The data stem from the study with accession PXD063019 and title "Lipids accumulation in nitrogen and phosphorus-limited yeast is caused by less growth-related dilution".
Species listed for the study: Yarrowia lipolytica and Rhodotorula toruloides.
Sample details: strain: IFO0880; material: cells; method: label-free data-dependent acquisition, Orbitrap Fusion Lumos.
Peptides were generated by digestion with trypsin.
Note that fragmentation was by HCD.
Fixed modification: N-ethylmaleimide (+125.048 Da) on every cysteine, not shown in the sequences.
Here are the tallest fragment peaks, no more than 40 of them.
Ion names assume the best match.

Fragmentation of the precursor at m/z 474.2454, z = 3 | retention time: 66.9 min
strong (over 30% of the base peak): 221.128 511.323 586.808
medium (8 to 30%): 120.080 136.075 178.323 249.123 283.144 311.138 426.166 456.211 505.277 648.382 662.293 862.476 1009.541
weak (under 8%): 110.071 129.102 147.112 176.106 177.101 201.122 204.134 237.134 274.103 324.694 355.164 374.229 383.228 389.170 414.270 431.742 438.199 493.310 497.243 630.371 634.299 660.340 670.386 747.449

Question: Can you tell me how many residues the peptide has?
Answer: Residues: 12.

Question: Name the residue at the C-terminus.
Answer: Lysine [K].

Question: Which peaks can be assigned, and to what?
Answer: [(147.112, "y1"), (204.134, "y2"), (414.270, "y4"), (511.323, "y5"), (648.382, "y6"), (324.694, "y6++"), (747.449, "y7"), (374.229, "y7++"), (862.476, "y8"), (431.742, "y8++"), (1009.541, "y9"), (505.277, "y9++"), (586.808, "y10++"), (660.340, "y11++"), (249.123, "b2"), (129.102, "y1-H2O"), (221.128, "a2"), (237.134, "internal-VH"), (283.144, "internal-FY-CO"), (311.138, "internal-FY"), (426.166, "internal-YFD"), (110.071, "H immonium"), (120.080, "F immonium"), (136.075, "Y immonium")]

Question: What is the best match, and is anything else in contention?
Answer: TFYFDVHPPLGK - 0.99

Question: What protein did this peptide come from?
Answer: Dolichyl-phosphate-mannose--protein mannosyltransferase (RHTO0S_02e14356g, A0A061AIL4, Rhodotorula toruloides), residues 213 to 224 (not unique: other genes encoding it, 3).

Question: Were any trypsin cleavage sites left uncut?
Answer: No.

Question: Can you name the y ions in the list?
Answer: y1, y2, y4, y5, y6, y7, y8, y9, y10 and y11.